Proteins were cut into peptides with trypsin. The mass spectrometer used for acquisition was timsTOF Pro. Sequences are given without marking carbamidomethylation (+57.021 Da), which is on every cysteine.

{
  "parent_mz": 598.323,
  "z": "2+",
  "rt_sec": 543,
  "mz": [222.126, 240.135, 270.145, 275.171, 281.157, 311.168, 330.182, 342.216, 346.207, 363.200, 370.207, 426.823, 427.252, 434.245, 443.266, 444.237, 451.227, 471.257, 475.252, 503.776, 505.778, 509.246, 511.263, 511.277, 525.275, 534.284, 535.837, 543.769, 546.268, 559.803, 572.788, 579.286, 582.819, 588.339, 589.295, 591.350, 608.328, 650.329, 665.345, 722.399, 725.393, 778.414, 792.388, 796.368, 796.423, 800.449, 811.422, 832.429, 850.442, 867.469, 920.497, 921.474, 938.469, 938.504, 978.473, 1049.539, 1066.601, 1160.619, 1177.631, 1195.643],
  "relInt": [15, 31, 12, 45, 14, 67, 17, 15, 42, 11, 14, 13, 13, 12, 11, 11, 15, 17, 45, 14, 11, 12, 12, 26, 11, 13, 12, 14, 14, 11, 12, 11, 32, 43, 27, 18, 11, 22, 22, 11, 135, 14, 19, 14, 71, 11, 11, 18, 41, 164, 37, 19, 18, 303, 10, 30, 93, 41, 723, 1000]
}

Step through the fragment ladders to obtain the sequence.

The neutral mass of the precursor (m/z 598.323, 2+) is 1194.631 Da.

y ions in order from the C-terminus, measured from water plus a proton (19.018):
y? 275.171: +256.153 = a mass that would fit K + Q
y? 346.207: +71.036 = A
y? 475.252: +129.045 = E
y? 588.339: +113.087 = L/I
y? 725.393: +137.054 = H
y? 796.423: +71.030 = A
y? 867.469: +71.046 = A
y? 938.504: +71.035 = A
y? 1066.601: +128.097 = K
From the final y ion to the whole peptide (MH+): 129.04 = E

b-ion ladder, read starting at the N-terminus, from a single proton (1.007):
b? 471.257: +470.250 = an unresolved gap
b? 850.442: +379.185 = an unresolved gap
b? 921.474: +71.032 = A
b? 1049.539: +128.065 = a mass that would fit Q, or A + G
Gap from the last b ion to MH+ - H2O: 128.09 = K

Putting the steps together: EKAAAHLEA[gap 128.065]K. This is not a full sequence. L stands for leucine or isoleucine, which have the same mass.

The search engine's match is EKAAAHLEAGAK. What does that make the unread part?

GA weighs 128.059, for the gap of 128.065.
The peptide's calculated mass is 1194.636 Da.

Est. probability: 99%
Ion assignments: parent = 1195.643, y10 = 938.504, y9 = 867.469, y7 = 725.393, y11 = 1066.601, y8 = 796.423, b3-H2O = 311.168, y3 = 275.171, y5 = 475.252, y6 = 588.339, y4 = 346.207, b8 = 850.442, y10-H2O = 920.497, b2-H2O = 240.135, b11 = 1049.539, b9 = 921.474, b8-H2O = 832.429, b5 = 471.257, int(KAAA) = 342.216, int(AHLE) = 451.227, y8-H2O = 778.414, y9^2 = 434.245, y7^2 = 363.200, b11^2 = 525.275